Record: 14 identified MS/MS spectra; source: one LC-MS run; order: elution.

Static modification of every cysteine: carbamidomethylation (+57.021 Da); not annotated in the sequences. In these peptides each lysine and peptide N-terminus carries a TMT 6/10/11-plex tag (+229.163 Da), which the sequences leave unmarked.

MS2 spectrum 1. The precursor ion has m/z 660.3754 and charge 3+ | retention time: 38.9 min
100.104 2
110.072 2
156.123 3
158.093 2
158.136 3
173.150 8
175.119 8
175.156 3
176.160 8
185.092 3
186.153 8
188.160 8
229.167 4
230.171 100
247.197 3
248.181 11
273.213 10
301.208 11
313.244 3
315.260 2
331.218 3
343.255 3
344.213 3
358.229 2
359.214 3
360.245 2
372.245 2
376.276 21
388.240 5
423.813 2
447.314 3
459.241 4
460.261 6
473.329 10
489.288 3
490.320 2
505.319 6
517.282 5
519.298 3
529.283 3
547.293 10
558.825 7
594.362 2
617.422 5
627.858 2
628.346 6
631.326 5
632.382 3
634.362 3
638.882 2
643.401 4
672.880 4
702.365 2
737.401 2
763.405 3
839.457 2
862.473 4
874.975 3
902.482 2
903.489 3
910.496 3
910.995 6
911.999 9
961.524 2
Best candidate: ASENAGKVEEEK via the M+1 peak
Posterior probability: 99%
Backbone bonds with an ion: 10 of 11; Precursor neutral mass: 1978.104 Da (M+1 peak)
Identified fragments: 376.276 [y(1)]; 505.319 [y(2)]; 634.362 [y(3)]; 763.405 [y(4)]; 862.473 [y(5)]; 638.882 [y(7)++]; 839.457 [y(11)++]; 301.208 [b(1)]; 388.240 [b(2)]; 517.282 [b(3)]; 631.326 [b(4)]; 702.365 [b(5)]; 558.825 [b(7)++]; 672.880 [b(9)++]; 737.401 [b(10)++]; 273.213 [a(1)]; 360.245 [a(2)]; 489.288 [a(3)]; 643.401 [internal GKVE]; 230.171 [intact tag]

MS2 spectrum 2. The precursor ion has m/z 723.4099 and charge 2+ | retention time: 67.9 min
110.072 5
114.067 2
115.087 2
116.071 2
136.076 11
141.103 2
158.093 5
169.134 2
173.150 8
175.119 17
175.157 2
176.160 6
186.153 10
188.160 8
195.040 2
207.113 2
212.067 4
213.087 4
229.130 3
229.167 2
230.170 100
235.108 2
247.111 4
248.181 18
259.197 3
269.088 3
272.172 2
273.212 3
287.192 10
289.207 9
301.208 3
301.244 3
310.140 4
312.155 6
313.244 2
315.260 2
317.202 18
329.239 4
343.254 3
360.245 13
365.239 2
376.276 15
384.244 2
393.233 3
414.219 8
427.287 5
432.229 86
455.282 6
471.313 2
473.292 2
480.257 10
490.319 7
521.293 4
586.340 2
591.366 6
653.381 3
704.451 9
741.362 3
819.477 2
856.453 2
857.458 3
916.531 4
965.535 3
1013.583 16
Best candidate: SDPPDLTNK via the M+1 peak
Posterior probability: 99%
Backbone bonds with an ion: 8 of 8; Precursor neutral mass: 1444.805 Da (M+1 peak)
Identified fragments: 376.276 [y(1)]; 490.319 [y(2)]; 591.366 [y(3)]; 704.451 [y(4)]; 819.477 [y(5)]; 916.531 [y(6)]; 1013.583 [y(7)]; 317.202 [b(1)]; 432.229 [b(2)]; 741.362 [b(5)]; 473.292 [y(2)-NH3]; 414.219 [b(2)-H2O]; 289.207 [a(1)]; 310.140 [internal DPP]; 230.170 [intact tag]

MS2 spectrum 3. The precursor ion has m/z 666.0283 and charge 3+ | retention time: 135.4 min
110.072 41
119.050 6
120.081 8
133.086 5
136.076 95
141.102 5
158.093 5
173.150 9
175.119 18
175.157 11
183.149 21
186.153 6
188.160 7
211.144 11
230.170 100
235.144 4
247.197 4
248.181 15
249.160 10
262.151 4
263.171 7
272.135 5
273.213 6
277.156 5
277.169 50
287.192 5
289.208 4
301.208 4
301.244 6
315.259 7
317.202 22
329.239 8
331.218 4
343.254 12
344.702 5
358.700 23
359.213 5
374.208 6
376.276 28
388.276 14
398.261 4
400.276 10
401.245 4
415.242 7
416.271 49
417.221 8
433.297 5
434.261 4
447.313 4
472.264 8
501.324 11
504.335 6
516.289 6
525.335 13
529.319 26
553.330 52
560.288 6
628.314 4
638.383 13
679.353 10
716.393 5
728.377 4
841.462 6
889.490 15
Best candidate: SVHYLNYPIYVGANR via the M+1 peak
Posterior probability: 99%
Backbone bonds with an ion: 11 of 14; Precursor neutral mass: 1995.063 Da (M+1 peak)
Identified fragments: 175.119 [y(1)]; 417.221 [y(4)]; 516.289 [y(5)]; 679.353 [y(6)]; 889.490 [y(8)]; 317.202 [b(1)]; 416.271 [b(2)]; 553.330 [b(3)]; 277.169 [b(3)++]; 716.393 [b(4)]; 358.700 [b(4)++]; 415.242 [b(5)++]; 472.264 [b(6)++]; 158.093 [y(1)-NH3]; 272.135 [y(2)-NH3]; 398.261 [b(2)-H2O]; 289.208 [a(1)]; 388.276 [a(2)]; 525.335 [a(3)]; 183.149 [internal PI-CO]; 211.144 [internal PI]; 249.160 [internal YL-CO]; 277.156 [internal YL]; 374.208 [internal YPI]; 110.072 [immonium H]; 136.076 [immonium Y]; 230.170 [intact tag]

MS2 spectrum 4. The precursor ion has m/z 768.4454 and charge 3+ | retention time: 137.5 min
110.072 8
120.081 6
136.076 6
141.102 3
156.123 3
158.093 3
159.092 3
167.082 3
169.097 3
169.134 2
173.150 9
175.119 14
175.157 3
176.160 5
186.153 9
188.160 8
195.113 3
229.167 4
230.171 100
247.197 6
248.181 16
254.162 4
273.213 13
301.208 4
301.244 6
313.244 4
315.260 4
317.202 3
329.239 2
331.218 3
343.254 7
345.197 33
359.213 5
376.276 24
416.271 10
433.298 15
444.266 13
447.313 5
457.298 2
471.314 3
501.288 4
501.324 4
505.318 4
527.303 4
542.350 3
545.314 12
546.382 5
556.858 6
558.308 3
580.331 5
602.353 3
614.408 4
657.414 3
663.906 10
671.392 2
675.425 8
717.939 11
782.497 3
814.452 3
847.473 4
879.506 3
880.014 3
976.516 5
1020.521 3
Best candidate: DVTPLKVDEGDEIGK via the M+1 peak
Posterior probability: 99%
Backbone bonds with an ion: 10 of 14; Precursor neutral mass: 2302.314 Da (M+1 peak)
Identified fragments: 376.276 [y(1)]; 433.298 [y(2)]; 546.382 [y(3)]; 675.425 [y(4)]; 847.473 [y(6)]; 976.516 [y(7)]; 879.506 [y(12)++]; 345.197 [b(1)]; 444.266 [b(2)]; 545.314 [b(3)]; 556.858 [b(6)++]; 663.906 [b(8)++]; 814.452 [b(11)++]; 657.414 [y(4)-H2O]; 527.303 [b(3)-H2O]; 317.202 [a(1)]; 416.271 [a(2)]; 782.497 [internal PLKVD]; 230.171 [intact tag]; 880.014 [y(12)++ isotope]

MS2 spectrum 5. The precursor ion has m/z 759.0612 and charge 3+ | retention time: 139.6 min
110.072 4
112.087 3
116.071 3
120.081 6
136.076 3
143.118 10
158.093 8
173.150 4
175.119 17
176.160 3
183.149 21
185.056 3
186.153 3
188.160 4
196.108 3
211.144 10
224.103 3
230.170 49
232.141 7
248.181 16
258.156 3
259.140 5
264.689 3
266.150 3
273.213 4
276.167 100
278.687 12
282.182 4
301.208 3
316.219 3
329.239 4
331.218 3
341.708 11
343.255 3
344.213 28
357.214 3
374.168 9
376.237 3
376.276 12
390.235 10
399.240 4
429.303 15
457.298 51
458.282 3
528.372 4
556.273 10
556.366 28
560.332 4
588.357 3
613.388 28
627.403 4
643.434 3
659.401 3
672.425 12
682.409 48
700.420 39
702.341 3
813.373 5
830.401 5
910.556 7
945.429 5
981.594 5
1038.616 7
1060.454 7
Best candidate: NLVGSPLAGIDDQEM[Oxidation]VDTR
Posterior probability: 90%
Backbone bonds with an ion: 10 of 18; Precursor neutral mass: 2274.162 Da
Identified fragments: 175.119 [y(1)]; 276.167 [y(2)]; 344.213 [b(1)]; 457.298 [b(2)]; 556.366 [b(3)]; 613.388 [b(4)]; 700.420 [b(5)]; 910.556 [b(7)]; 981.594 [b(8)]; 1038.616 [b(9)]; 158.093 [y(1)-NH3]; 258.156 [y(2)-H2O]; 259.140 [y(2)-NH3]; 374.168 [y(3)-NH3]; 702.341 [y(6)-CH4SO]; 830.401 [y(7)-CH4SO]; 945.429 [y(8)-CH4SO]; 1060.454 [y(9)-CH4SO]; 682.409 [b(5)-H2O]; 316.219 [a(1)]; 429.303 [a(2)]; 528.372 [a(3)]; 672.425 [a(5)]; 183.149 [internal PL-CO]; 211.144 [internal PL]; 282.182 [internal PLA]; 357.214 [internal LVGS]; 112.087 [immonium R-NH3]; 230.170 [intact tag]

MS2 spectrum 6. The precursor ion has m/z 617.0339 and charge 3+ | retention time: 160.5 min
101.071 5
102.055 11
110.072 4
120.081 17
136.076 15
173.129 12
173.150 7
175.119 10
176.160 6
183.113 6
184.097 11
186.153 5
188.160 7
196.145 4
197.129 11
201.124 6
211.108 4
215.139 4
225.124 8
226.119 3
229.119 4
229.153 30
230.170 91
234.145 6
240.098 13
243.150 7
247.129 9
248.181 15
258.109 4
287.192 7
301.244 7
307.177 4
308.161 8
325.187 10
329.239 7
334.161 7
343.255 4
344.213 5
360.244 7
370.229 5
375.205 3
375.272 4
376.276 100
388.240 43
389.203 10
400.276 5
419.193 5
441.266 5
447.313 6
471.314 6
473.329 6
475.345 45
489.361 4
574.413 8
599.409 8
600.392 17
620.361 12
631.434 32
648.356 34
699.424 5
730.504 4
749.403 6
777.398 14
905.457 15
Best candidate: GTPYEQLTVGVVK
Posterior probability: 99%
Backbone bonds with an ion: 10 of 12; Precursor neutral mass: 1848.080 Da
Identified fragments: 376.276 [y(1)]; 475.345 [y(2)]; 574.413 [y(3)]; 631.434 [y(4)]; 730.504 [y(5)]; 287.192 [b(1)]; 388.240 [b(2)]; 648.356 [b(4)]; 777.398 [b(5)]; 905.457 [b(6)]; 370.229 [b(2)-H2O]; 360.244 [a(2)]; 620.361 [a(4)]; 749.403 [a(5)]; 173.129 [internal TV-CO]; 183.113 [internal TV-H2O]; 197.129 [internal LT-H2O]; 201.124 [internal TV]; 215.139 [internal LT]; 240.098 [internal EQ-H2O]; 258.109 [internal EQ]; 101.071 [immonium Q]; 102.055 [immonium E]; 136.076 [immonium Y]; 230.170 [intact tag]

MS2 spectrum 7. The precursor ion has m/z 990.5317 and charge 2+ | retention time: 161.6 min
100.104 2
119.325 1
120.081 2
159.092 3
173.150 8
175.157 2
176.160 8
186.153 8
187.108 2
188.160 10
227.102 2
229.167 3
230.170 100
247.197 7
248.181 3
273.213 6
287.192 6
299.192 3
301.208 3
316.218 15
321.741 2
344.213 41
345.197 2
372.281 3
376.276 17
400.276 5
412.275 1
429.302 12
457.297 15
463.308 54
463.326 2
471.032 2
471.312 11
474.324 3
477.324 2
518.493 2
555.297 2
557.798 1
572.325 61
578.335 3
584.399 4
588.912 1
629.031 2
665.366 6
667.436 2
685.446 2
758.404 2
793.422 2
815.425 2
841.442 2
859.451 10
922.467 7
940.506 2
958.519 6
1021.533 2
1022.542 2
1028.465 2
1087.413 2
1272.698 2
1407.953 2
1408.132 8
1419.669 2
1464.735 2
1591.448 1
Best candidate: NLDWTVVEQSDSK via the M+1 peak
Posterior probability: 99%
Backbone bonds with an ion: 12 of 12; Precursor neutral mass: 1979.049 Da (M+1 peak)
Identified fragments: 376.276 [y(1)]; 463.308 [y(2)]; 578.335 [y(3)]; 665.366 [y(4)]; 793.422 [y(5)]; 922.467 [y(6)]; 1021.533 [y(7)]; 344.213 [b(1)]; 457.297 [b(2)]; 572.325 [b(3)]; 758.404 [b(4)]; 859.451 [b(5)]; 958.519 [b(6)]; 555.297 [b(3)-NH3]; 841.442 [b(5)-H2O]; 940.506 [b(6)-H2O]; 316.218 [a(1)]; 429.302 [a(2)]; 159.092 [immonium W]; 230.170 [intact tag]; 1022.542 [y(7) isotope]

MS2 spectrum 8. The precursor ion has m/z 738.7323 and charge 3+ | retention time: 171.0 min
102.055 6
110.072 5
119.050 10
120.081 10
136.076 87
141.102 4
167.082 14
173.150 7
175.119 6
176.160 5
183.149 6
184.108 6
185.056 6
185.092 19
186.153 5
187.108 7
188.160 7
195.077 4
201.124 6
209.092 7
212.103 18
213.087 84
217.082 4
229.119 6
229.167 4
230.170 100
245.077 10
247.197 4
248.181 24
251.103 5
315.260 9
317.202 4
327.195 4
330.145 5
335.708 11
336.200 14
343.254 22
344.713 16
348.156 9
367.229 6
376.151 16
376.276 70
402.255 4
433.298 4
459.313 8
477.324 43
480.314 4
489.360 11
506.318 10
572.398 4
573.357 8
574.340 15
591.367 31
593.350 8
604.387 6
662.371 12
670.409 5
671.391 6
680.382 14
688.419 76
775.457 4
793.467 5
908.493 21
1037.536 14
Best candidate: IYSSIDEPDYLPNTK via the M+1 peak
Posterior probability: 99%
Backbone bonds with an ion: 11 of 14; Precursor neutral mass: 2213.175 Da (M+1 peak)
Identified fragments: 376.276 [y(1)]; 477.324 [y(2)]; 591.367 [y(3)]; 688.419 [y(4)]; 344.713 [y(4)++]; 343.254 [b(1)]; 506.318 [b(2)]; 593.350 [b(3)]; 680.382 [b(4)]; 793.467 [b(5)]; 908.493 [b(6)]; 1037.536 [b(7)]; 459.313 [y(2)-H2O]; 573.357 [y(3)-H2O]; 574.340 [y(3)-NH3]; 670.409 [y(4)-H2O]; 671.391 [y(4)-NH3]; 335.708 [y(4)-H2O++]; 336.200 [y(4)-NH3++]; 662.371 [b(4)-H2O]; 775.457 [b(5)-H2O]; 315.260 [a(1)]; 184.108 [internal PN-CO]; 185.092 [internal PD-CO]; 201.124 [internal SI]; 212.103 [internal PN]; 213.087 [internal PD]; 217.082 [internal DE-CO]; 229.119 [internal ID]; 245.077 [internal DE]; 251.103 [internal YS]; 376.151 [internal PDY]; 102.055 [immonium E]; 136.076 [immonium Y]; 230.170 [intact tag]

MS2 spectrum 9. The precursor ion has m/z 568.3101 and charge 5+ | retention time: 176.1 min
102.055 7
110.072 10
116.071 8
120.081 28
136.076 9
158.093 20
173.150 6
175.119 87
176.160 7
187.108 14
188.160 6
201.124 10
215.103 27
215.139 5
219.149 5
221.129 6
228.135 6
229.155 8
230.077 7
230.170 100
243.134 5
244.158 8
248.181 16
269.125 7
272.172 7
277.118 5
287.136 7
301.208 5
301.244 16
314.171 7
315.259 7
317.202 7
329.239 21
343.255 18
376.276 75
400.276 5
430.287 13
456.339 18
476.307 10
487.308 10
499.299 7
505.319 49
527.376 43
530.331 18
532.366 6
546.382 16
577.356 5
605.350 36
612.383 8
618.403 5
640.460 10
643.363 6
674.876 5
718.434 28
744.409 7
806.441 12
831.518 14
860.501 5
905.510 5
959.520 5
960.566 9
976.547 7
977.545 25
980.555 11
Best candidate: LIAINAADEHAAQINDVDDIEK via the M+1 peak
Posterior probability: 90%
Backbone bonds with an ion: 8 of 21; Precursor neutral mass: 2836.514 Da (M+1 peak)
Identified fragments: 376.276 [y(1)]; 505.319 [y(2)]; 618.403 [y(3)]; 343.255 [b(1)]; 456.339 [b(2)]; 527.376 [b(3)]; 640.460 [b(4)]; 674.876 [b(11)++]; 487.308 [y(2)-H2O]; 244.158 [y(2)-H2O++]; 315.259 [a(1)]; 102.055 [immonium E]; 110.072 [immonium H]; 230.170 [intact tag]

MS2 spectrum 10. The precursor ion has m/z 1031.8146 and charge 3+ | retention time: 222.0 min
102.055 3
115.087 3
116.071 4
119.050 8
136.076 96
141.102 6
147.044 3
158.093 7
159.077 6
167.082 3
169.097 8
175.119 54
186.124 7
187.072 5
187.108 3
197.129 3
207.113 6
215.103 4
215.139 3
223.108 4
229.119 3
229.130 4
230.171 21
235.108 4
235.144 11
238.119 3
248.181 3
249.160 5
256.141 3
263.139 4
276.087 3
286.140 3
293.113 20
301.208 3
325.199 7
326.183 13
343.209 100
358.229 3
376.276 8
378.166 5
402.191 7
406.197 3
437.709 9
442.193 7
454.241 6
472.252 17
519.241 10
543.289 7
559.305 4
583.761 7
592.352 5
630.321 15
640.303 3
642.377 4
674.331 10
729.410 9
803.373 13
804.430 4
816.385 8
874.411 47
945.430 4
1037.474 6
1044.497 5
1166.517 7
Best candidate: AGSNDEAYELYVDAASYVEGESAEPAR via the M+1 peak
Posterior probability: 99%
Backbone bonds with an ion: 16 of 26; Precursor neutral mass: 3092.422 Da (M+1 peak)
Identified fragments: 175.119 [y(1)]; 343.209 [y(3)]; 472.252 [y(4)]; 543.289 [y(5)]; 630.321 [y(6)]; 816.385 [y(8)]; 945.430 [y(9)]; 1044.497 [y(10)]; 301.208 [b(1)]; 358.229 [b(2)]; 559.305 [b(4)]; 674.331 [b(5)]; 803.373 [b(6)]; 874.411 [b(7)]; 1037.474 [b(8)]; 1166.517 [b(9)]; 158.093 [y(1)-NH3]; 229.130 [y(2)-NH3]; 325.199 [y(3)-H2O]; 326.183 [y(3)-NH3]; 454.241 [y(4)-H2O]; 263.139 [y(5)-H2O++]; 141.102 [internal PA-CO]; 159.077 [internal AS]; 169.097 [internal PA]; 187.072 [internal DA]; 187.108 [internal VD-CO]; 207.113 [internal AY-CO]; 215.103 [internal VD]; 229.119 [internal VE]; 235.108 [internal AY]; 286.140 [internal VDA]; 293.113 [internal YE]; 378.166 [internal YVD]; 406.197 [internal YEL]; 102.055 [immonium E]; 136.076 [immonium Y]; 230.171 [intact tag]

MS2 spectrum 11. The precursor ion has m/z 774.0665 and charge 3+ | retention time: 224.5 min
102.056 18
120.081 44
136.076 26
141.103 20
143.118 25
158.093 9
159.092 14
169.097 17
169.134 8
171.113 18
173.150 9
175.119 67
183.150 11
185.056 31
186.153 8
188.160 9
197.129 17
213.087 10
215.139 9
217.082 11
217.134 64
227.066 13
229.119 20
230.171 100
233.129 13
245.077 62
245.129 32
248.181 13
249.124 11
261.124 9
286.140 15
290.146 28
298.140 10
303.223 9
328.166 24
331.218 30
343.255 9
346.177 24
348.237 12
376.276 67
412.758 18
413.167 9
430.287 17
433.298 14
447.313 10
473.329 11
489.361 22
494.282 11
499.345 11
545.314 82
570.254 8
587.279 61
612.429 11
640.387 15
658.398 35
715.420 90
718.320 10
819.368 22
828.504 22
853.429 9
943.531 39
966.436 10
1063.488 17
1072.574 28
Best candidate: TVDLGLDEIAPFTMPAEDR via the M+1 peak
Posterior probability: 99%
Backbone bonds with an ion: 15 of 18; Precursor neutral mass: 2319.178 Da (M+1 peak)
Identified fragments: 175.119 [y(1)]; 290.146 [y(2)]; 587.279 [y(5)]; 718.320 [y(6)]; 819.368 [y(7)]; 966.436 [y(8)]; 1063.488 [y(9)]; 331.218 [b(1)]; 430.287 [b(2)]; 545.314 [b(3)]; 658.398 [b(4)]; 715.420 [b(5)]; 828.504 [b(6)]; 943.531 [b(7)]; 1072.574 [b(8)]; 158.093 [y(1)-NH3]; 570.254 [y(5)-NH3]; 640.387 [b(4)-H2O]; 303.223 [a(1)]; 141.103 [internal AP-CO]; 143.118 [internal LG-CO]; 169.097 [internal AP]; 171.113 [internal LG]; 217.082 [internal DE-CO]; 217.134 [internal PF-CO]; 227.066 [internal DE-H2O]; 229.119 [internal DL]; 245.077 [internal DE]; 245.129 [internal PF]; 249.124 [internal FT]; 286.140 [internal DLG]; 298.140 [internal PAE]; 328.166 [internal PFT-H2O]; 346.177 [internal PFT]; 413.167 [internal PAED]; 102.056 [immonium E]; 120.081 [immonium F]; 230.171 [intact tag]

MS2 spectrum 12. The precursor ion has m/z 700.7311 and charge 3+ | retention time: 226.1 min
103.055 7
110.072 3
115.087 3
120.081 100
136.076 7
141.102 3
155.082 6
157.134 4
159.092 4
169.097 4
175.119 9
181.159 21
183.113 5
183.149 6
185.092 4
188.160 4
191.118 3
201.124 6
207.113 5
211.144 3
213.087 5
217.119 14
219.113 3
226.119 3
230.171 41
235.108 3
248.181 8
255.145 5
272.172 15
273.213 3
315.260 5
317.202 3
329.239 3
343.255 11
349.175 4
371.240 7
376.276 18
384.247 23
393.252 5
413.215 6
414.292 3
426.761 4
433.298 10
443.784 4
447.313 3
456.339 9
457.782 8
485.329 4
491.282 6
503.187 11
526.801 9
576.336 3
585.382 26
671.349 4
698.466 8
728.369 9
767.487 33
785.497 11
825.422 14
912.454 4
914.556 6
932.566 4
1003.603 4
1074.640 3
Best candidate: LLEISFAALSPGGNEVPR via the M+1 peak
Posterior probability: 99%
Backbone bonds with an ion: 15 of 17; Precursor neutral mass: 2099.171 Da (M+1 peak)
Identified fragments: 175.119 [y(1)]; 272.172 [y(2)]; 371.240 [y(3)]; 671.349 [y(6)]; 728.369 [y(7)]; 825.422 [y(8)]; 413.215 [y(8)++]; 912.454 [y(9)]; 343.255 [b(1)]; 456.339 [b(2)]; 585.382 [b(3)]; 698.466 [b(4)]; 785.497 [b(5)]; 932.566 [b(6)]; 1003.603 [b(7)]; 1074.640 [b(8)]; 255.145 [y(2)-NH3]; 767.487 [b(5)-H2O]; 914.556 [b(6)-H2O]; 315.260 [a(1)]; 155.082 [internal PG]; 183.113 [internal IS-H2O]; 185.092 [internal SP]; 191.118 [internal FA-CO]; 201.124 [internal IS]; 207.113 [internal SF-CO]; 219.113 [internal FA]; 235.108 [internal SF]; 120.081 [immonium F]; 230.171 [intact tag]

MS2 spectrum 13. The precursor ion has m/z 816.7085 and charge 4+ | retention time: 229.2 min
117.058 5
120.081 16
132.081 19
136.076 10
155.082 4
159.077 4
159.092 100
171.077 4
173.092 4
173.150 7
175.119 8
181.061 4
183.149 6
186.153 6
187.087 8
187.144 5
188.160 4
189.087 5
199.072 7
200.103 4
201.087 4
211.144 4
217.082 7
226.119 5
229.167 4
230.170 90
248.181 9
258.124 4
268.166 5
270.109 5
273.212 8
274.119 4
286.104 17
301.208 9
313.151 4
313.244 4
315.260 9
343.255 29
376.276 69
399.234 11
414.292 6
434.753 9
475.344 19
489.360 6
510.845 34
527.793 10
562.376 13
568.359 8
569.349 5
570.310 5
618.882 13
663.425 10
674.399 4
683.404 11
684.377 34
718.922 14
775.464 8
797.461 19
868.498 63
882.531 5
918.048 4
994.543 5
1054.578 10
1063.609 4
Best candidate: LPEDLAWSESAATLLAETDKTSVK via the M+1 peak
Posterior probability: 99%
Backbone bonds with an ion: 18 of 23; Precursor neutral mass: 3262.805 Da (M+1 peak)
Identified fragments: 376.276 [y(1)]; 475.344 [y(2)]; 562.376 [y(3)]; 663.425 [y(4)]; 510.845 [y(5)++]; 568.359 [y(6)++]; 618.882 [y(7)++]; 683.404 [y(8)++]; 718.922 [y(9)++]; 775.464 [y(10)++]; 882.531 [y(12)++]; 918.048 [y(13)++]; 343.255 [b(1)]; 569.349 [b(3)]; 684.377 [b(4)]; 797.461 [b(5)]; 868.498 [b(6)]; 1054.578 [b(7)]; 674.399 [y(8)-H2O++]; 315.260 [a(1)]; 155.082 [internal AT-H2O]; 159.077 [internal SA]; 171.077 [internal TS-H2O]; 173.092 [internal AT]; 189.087 [internal TS]; 199.072 [internal SE-H2O]; 201.087 [internal AE]; 217.082 [internal SE]; 258.124 [internal AW]; 274.119 [internal WS]; 159.092 [immonium W]; 230.170 [intact tag]

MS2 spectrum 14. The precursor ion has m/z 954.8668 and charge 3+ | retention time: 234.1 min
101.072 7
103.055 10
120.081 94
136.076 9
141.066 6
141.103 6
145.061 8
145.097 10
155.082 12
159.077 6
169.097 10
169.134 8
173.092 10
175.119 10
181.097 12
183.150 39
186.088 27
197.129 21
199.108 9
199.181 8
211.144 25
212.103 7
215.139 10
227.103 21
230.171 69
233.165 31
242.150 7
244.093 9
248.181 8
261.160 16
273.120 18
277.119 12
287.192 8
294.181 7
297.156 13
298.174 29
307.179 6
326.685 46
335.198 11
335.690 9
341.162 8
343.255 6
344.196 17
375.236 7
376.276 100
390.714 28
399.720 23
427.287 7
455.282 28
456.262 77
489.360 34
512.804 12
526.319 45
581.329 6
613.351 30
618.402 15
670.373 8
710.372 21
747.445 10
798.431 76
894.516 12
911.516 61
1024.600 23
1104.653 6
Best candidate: GPAASGQLIFLTAGDEPLFEEIK via the M+1 peak
Posterior probability: 99%
Backbone bonds with an ion: 14 of 22; Precursor neutral mass: 2861.579 Da (M+1 peak)
Identified fragments: 376.276 [y(1)]; 489.360 [y(2)]; 618.402 [y(3)]; 747.445 [y(4)]; 894.516 [y(5)]; 1104.653 [y(7)]; 287.192 [b(1)]; 455.282 [b(3)]; 526.319 [b(4)]; 613.351 [b(5)]; 670.373 [b(6)]; 798.431 [b(7)]; 911.516 [b(8)]; 1024.600 [b(9)]; 427.287 [a(3)]; 141.066 [internal AS-H2O]; 141.103 [internal PA-CO]; 145.061 [internal SG]; 145.097 [internal TA-CO]; 155.082 [internal TA-H2O]; 159.077 [internal AS]; 169.097 [internal PA]; 173.092 [internal TA]; 183.150 [internal PL-CO]; 186.088 [internal GQ]; 197.129 [internal LT-H2O]; 199.108 [internal EP-CO]; 211.144 [internal PL]; 215.139 [internal LT]; 227.103 [internal EP]; 233.165 [internal IF-CO]; 242.150 [internal QL]; 244.093 [internal AGD]; 261.160 [internal IF]; 273.120 [internal SGQ]; 277.119 [internal FE]; 101.072 [immonium Q]; 120.081 [immonium F]; 230.171 [intact tag]

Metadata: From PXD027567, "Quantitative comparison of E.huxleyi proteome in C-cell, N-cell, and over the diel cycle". Species: Emiliania huxleyi. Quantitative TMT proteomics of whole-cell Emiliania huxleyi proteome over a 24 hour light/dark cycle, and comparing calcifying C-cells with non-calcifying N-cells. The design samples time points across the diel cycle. The digest was prepared with trypsin. For these measurements the instrument was Q Exactive HF and fragmentation was done by HCD.